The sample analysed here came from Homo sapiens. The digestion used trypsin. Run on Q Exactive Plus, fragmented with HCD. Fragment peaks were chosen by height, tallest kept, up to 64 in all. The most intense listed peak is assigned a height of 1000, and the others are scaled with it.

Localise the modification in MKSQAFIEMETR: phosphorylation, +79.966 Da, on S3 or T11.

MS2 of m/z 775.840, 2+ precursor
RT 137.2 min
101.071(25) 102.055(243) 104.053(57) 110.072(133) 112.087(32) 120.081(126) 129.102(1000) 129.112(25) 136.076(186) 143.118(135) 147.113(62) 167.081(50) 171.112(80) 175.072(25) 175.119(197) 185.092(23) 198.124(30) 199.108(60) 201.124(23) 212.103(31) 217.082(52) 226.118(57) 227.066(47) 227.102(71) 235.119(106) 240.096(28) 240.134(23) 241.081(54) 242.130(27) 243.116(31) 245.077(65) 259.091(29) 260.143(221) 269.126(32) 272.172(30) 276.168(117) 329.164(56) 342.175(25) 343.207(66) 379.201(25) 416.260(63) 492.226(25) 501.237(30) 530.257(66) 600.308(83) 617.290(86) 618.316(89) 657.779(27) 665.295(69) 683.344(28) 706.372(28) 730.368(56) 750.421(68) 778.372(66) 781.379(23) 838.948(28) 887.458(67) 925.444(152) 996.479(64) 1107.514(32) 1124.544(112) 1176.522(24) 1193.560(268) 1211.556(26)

Modification site S3, peptide MKS[+79.9663]QAFIEMETR. Localization to S3 is in line with y2 at 276.168, y7 at 925.444 and y9 at 1124.544; localization to T11 is not.

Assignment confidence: 0.99
Fragment matches: y10-H3PO4 at 1193.56, imm(E) at 102.06, b2 at 260.14, y1 at 175.12, y7 at 925.44, imm(F) at 120.08, y2 at 276.17, y9 at 1124.54, y5 at 665.30, y6 at 778.37, y8 at 996.48, imm(M) at 104.05, b3-H3PO4 at 329.16, y9-NH3 at 1107.51, imm(R-NH3) at 112.09, b2-NH3 at 243.12, b2-H2O at 242.13, imm(Q) at 101.07, imm(R) at 129.11